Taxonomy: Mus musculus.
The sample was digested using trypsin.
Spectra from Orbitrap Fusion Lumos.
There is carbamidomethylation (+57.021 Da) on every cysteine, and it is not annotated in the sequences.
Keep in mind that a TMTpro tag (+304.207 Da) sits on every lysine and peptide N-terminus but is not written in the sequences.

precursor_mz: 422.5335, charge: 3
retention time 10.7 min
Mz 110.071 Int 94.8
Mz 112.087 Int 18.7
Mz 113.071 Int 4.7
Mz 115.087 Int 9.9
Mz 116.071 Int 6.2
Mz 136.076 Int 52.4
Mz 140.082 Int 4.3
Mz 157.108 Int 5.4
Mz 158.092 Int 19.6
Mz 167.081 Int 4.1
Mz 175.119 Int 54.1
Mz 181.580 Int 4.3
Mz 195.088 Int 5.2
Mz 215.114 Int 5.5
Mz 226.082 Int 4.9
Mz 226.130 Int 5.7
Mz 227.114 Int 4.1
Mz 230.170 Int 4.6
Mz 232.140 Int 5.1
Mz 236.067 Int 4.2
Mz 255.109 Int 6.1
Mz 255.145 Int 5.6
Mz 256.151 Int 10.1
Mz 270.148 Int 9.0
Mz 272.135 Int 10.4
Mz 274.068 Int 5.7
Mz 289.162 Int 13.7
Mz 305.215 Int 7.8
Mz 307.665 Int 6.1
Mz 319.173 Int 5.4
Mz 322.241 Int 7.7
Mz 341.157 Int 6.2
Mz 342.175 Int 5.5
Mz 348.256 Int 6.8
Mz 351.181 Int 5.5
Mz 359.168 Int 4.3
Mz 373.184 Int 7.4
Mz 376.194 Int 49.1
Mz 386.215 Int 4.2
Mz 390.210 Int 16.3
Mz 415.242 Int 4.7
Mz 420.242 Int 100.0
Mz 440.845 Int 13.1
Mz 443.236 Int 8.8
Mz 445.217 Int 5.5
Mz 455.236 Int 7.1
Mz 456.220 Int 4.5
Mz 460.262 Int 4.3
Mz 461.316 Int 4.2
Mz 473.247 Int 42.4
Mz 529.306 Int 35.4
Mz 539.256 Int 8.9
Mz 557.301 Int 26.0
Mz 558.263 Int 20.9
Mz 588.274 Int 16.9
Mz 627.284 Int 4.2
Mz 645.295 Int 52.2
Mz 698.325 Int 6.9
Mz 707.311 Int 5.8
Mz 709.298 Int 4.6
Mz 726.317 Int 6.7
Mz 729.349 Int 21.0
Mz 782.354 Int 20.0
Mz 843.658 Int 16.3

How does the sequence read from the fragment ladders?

With m/z 422.5335 and charge 3+, the precursor has a neutral mass of 1264.579 Da.

y ions in order from the C-terminus, measured from water plus a proton (19.018):
y1 175.119: +156.101 = R
y2 289.162: +114.043 = N
y3 390.210: +101.048 = T
y? 709.298: +319.088 = a gap that this step does not resolve
MH+ - last y ion: 556.29 = tentatively D + H, after taking off the terminal +304.21, order unknown

b series, N-terminal residue first, counted from a proton (1.007):
b1 420.242: +419.235 = D with the terminal +304.21
b2 557.301: +137.059 = H
b4 729.349: +172.048 = tentatively D + G, order unknown

Joining the ladders at b 729.349 and y 390.210: 147.03 = M(+15.99)

Result: DH<172.048>M[+15.9949]TNR, incomplete where a mass is shown.

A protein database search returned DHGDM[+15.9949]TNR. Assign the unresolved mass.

GD accounts for the 172.048 gap (calc. 172.048).
Peptide mass: 1264.579 Da (calculated).

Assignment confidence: very high, 99%
Annotation: 175.119 = y1, 289.162 = y2, 390.210 = y3, 709.298 = y6, 420.242 = b1, 557.301 = b2, 307.665 = b3^2+, 729.349 = b4, 157.108 = y1-H2O, 158.092 = y1-NH3, 272.135 = y2-NH3, 373.184 = y3-NH3, 473.247 = y4-CH4SO, 588.274 = y5-CH4SO, 645.295 = y6-CH4SO, 782.354 = y7-CH4SO, 270.148 = b2-H2O^2+, 529.306 = a2, 195.088 = int HG, 110.071 = Imm-H, 112.087 = Imm-R-NH3, 305.215 = intact tag